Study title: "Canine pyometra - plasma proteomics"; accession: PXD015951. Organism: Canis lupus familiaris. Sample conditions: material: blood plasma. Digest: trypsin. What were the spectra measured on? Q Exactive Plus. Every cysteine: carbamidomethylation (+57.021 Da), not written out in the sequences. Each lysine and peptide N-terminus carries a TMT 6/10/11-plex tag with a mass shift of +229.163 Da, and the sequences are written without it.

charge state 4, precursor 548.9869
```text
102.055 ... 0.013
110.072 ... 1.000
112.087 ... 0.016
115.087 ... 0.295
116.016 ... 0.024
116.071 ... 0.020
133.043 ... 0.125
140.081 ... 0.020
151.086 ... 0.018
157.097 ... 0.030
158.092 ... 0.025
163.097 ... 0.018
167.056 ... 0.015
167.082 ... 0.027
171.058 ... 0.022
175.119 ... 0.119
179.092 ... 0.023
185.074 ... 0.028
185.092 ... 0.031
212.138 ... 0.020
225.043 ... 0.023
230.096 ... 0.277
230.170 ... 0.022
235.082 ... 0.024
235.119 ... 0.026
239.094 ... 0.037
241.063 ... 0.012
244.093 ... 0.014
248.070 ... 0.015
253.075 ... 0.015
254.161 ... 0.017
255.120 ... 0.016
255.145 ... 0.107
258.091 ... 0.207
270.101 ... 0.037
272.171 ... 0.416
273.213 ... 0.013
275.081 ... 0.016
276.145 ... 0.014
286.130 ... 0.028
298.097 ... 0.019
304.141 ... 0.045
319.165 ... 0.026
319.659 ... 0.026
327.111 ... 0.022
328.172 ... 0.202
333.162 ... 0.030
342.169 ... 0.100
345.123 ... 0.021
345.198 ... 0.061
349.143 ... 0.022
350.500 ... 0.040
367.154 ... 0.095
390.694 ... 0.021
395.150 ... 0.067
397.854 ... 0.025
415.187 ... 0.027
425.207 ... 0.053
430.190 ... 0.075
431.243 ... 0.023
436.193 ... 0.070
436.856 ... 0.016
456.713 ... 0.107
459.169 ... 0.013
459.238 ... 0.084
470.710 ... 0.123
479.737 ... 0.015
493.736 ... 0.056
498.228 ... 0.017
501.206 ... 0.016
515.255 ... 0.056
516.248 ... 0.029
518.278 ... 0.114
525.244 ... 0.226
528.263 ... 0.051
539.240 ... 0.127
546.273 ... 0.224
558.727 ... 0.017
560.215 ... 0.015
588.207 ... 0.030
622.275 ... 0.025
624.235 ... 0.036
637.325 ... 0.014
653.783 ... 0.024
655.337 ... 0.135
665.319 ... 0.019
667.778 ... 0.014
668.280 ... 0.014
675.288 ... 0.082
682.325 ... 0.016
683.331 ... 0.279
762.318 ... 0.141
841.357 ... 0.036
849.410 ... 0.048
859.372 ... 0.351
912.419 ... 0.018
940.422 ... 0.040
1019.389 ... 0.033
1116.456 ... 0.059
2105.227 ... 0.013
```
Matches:
1. DNSHPCHPCPSCNEPR, very high, 99%
PTMs: only the fixed ones | Molecular formula: C84[13C]4H134N29[15N]O30S3 | Calculated mass: 2191.9149 Da | Bonds covered: 13 of 15 | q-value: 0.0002 | Measured neutral mass: 2191.918 Da | Order not fixed by the main ion series: P8-C9, N13-E14
What each peak is:
102.055: imm. E
110.072: imm. H
112.087: imm. R-NH3
133.043: imm. C(cam)
157.097: internal PS-CO
158.092: y1-NH3
167.082: internal PS-H2O
175.119: y1
185.092: internal PS
230.096: internal PC-CO
230.170: intact tag
235.119: internal HP
244.093: internal NE
248.070: internal SC
254.161: y2-H2O
255.145: y2-NH3
258.091: internal PC
270.101: internal CH-CO
272.171: y2
275.081: internal CN
298.097: internal CH
327.111: internal CPS-H2O
333.162: b4-H2O 2+
342.169: b4 2+
345.123: internal CPS
345.198: b1
390.694: b5 2+
395.150: internal HPC
430.190: y7 2+
431.243: a2
436.193: internal NSHP
459.169: internal PSCN
459.238: b2
470.710: b6 2+
498.228: y4-NH3
501.206: y8-H2O 2+
515.255: y4
518.278: a3
528.263: b3-H2O
539.240: b7 2+
546.273: b3
558.727: y9 2+
588.207: internal PSCNE
655.337: a4
665.319: b4-H2O
667.778: b9 2+
668.280: b9 2+ 13C
675.288: y5
683.331: b4
762.318: y6
841.357: y7-H2O
859.372: y7
912.419: a6
940.422: b6
1116.456: y9